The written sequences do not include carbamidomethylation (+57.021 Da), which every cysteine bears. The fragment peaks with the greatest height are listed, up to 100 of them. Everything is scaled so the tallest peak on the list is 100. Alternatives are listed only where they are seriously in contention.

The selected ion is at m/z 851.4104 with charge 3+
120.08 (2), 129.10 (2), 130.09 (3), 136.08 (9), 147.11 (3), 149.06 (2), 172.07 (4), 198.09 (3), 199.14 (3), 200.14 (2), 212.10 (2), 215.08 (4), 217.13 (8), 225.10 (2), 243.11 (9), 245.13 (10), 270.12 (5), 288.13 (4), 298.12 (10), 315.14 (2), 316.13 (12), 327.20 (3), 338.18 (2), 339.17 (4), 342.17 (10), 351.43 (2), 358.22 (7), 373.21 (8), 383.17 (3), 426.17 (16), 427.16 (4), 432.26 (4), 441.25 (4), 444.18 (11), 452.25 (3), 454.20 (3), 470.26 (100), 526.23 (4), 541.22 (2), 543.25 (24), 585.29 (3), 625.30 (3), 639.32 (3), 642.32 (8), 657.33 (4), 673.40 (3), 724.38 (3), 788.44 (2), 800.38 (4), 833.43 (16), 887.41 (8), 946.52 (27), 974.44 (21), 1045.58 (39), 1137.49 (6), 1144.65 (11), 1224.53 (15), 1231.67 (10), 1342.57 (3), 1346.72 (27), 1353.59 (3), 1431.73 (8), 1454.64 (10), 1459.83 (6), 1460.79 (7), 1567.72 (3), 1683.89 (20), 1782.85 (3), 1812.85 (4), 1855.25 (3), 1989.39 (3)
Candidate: [Carbamyl]-GNTQVVVPFLTESYSSSQDPPEK
Est. probability: 0.80
Competing matches: none
Neutral mass: 2551.209 Da
Labelled peaks: y1+ +K at 147.11, y3+ +PE at 373.21, y4+ +P at 470.26, y5+ +D at 585.29, y7+ +SQ at 800.38, y8+ +S at 887.41, y9+ +S at 974.44, y10+ +Y at 1137.49, y11+ +S at 1224.53, y12+ +E at 1353.59, y13+ +T at 1454.64, y14+ +L at 1567.72, b2+ +[Carbamyl]-GN at 215.08, b3+ +T at 316.13, b4+ +Q at 444.18, b5+ +V at 543.25, b6+ +V at 642.32, y1-H2O+ at 129.10, y1-NH3+ at 130.09, y4-H2O+ at 452.25, b3-H2O+ at 298.12, b4-H2O+ at 426.17, b4-NH3+ at 427.16, b5-NH3+ at 526.23, b6-NH3+ at 625.30, a3+ at 288.13, int(VV) at 199.14, int(PF-CO) at 217.13, int(PF) at 245.13, int(QVV) at 327.20, int(PFL) at 358.22, imm(F) at 120.08, imm(Y) at 136.08

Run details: Species in the dataset: Spodoptera frugiperda and Trichoplusia ni. Proteolytic enzyme: trypsin. Fragment peaks have been charge-reduced to 1+ wherever their charge could be determined.